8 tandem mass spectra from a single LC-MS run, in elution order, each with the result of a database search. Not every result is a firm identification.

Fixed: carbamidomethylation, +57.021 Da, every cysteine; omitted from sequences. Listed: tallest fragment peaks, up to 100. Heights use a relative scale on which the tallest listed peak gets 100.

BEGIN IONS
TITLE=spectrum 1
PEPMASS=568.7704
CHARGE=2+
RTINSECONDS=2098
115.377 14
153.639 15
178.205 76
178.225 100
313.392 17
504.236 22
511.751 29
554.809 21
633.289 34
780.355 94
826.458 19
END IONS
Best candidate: NK[GG]FEEAER 0.90
Ions assigned: y4 (504.236), y7²⁺ (511.751), b4 (633.289), y6 (780.355)

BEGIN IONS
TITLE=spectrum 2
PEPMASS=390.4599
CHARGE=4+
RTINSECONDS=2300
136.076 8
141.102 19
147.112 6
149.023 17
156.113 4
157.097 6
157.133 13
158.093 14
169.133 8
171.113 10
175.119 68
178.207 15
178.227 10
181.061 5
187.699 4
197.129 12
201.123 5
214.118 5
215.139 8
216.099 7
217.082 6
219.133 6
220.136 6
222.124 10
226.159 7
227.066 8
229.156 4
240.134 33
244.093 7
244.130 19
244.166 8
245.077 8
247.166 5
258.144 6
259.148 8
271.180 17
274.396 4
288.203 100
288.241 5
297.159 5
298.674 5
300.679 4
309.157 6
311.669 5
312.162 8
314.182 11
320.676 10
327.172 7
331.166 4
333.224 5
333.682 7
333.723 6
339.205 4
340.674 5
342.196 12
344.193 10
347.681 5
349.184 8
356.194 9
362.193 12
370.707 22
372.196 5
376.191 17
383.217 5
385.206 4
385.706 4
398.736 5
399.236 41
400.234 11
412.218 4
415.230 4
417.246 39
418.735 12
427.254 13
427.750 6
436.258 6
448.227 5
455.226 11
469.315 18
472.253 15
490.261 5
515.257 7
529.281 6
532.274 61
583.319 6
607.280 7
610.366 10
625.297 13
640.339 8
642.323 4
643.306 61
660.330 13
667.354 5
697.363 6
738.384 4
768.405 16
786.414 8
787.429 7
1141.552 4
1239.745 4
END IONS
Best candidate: EKSQK[GG]AIQDEIR 0.98
Ions assigned: y1-NH3 (158.093), y1 (175.119), SQ internal (216.099), DE-CO internal (217.082), DE-H2O internal (227.066), b2-H2O (240.134), QD internal (244.093), DE internal (245.077), b2 (258.144), y2-NH3 (271.180), y2 (288.203), K[GG]A internal (314.182), b3-H2O (327.172), KSQ internal (344.193), b5-H2O²⁺ (349.184), y3-H2O (399.236), y3 (417.246), b4-H2O (455.226), y4 (532.274), y5-H2O (642.323), y5-NH3 (643.306), y5 (660.330), b5-H2O (697.363), b6-H2O (768.405), b6 (786.414)

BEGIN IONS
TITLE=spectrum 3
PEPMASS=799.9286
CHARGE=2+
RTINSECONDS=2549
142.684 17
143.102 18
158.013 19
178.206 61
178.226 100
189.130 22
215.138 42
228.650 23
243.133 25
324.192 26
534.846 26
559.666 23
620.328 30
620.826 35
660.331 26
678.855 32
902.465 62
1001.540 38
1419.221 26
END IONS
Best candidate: EIVQQVK[GG]QQEQK 0.90
Ions assigned: a2 (215.138), b2 (243.133), b3-H2O (324.192), y9-H2O²⁺ (620.328), y9-H2O²⁺ 13C (620.826), y5 (660.331), y10²⁺ (678.855), y6 (902.465), y7 (1001.540)

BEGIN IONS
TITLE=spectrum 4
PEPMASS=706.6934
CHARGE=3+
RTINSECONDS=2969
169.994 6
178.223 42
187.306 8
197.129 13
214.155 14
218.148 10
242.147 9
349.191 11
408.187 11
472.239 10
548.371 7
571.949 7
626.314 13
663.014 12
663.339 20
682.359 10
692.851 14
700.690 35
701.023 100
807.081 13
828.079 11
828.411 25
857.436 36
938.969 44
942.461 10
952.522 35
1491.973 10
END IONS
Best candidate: QLYSK[GG]VINDKHDDVMAK 0.90
Ions assigned: a2 (214.155), y2 (218.148), b2 (242.147), y3 (349.191), y7²⁺ (408.187), y8²⁺ (472.239), y15³⁺ (626.314), y12²⁺ (692.851), p-H2O³⁺ (700.690), p-NH3³⁺ (701.023), y14²⁺ (857.436), y15²⁺ (938.969), b15-NH3²⁺ (942.461)

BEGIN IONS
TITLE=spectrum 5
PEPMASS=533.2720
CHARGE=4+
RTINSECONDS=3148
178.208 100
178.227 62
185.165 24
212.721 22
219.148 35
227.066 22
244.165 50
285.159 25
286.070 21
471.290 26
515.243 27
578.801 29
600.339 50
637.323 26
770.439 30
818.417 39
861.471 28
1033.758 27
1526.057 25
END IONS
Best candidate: WKEVAQDCTK[GG]AVELNPK 0.60 / WK[GG]EVAQDCTKAVELNPK 0.30
Positional isomers that this scan does not fully resolve.
Ions assigned for the first candidate: y2 (244.165), y4 (471.290), y5 (600.339), y10²⁺ (637.323), y7 (770.439)

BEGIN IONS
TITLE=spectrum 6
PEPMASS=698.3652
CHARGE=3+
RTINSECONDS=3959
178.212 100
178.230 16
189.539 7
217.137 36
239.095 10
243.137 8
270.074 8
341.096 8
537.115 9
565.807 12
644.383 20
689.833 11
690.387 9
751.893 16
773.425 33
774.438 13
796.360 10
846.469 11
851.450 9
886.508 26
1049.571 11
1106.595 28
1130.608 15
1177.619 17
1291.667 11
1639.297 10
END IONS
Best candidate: MLNTLQTNAGYLEQVK[GG]R 0.90
Ions assigned: a2 (217.137), y4 (644.383), y12-H2O²⁺ (751.893), y5 (773.425), y6 (886.508), y7 (1049.571), y8 (1106.595), y9 (1177.619), y10 (1291.667)

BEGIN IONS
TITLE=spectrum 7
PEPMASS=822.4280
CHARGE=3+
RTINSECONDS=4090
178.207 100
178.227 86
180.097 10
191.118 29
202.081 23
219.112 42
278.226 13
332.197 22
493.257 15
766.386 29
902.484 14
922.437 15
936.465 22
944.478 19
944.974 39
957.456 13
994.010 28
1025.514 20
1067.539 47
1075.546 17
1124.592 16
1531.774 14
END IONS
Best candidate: AFLFVNK[GG]GLNTDELGQKEEAK 0.90
Ions assigned: a2 (191.118), b2 (219.112), b3 (332.197), y14²⁺ (766.386), y8 (902.484), y16²⁺ (944.478), y16²⁺ 13C (944.974), y17²⁺ (994.010), y18²⁺ (1067.539), y14 (1531.774)

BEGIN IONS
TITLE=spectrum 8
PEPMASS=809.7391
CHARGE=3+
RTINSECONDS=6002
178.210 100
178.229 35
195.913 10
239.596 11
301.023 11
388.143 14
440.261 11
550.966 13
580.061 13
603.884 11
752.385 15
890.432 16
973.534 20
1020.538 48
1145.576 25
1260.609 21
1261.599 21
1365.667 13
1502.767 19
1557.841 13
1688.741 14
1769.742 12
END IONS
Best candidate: DGNTPLDLVK[GG]DGDTDIQDLLR 0.90
Ions assigned: b4 (388.143), y19³⁺ (752.385), y8 (973.534), y17²⁺ (1020.538), y10 (1145.576), y11 (1260.609), y12 (1502.767)

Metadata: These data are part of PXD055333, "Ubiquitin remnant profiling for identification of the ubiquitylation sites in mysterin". Material from Homo sapiens was analysed. Conditions of this sample: strain: HEK293T; material: cells; genotype: mysterin wild type overexpression; extract: K-ε-GG ubiquitin remnant peptide enrichment. Cleavage enzyme: trypsin. Which instrument and fragmentation? Orbitrap Fusion Lumos and HCD.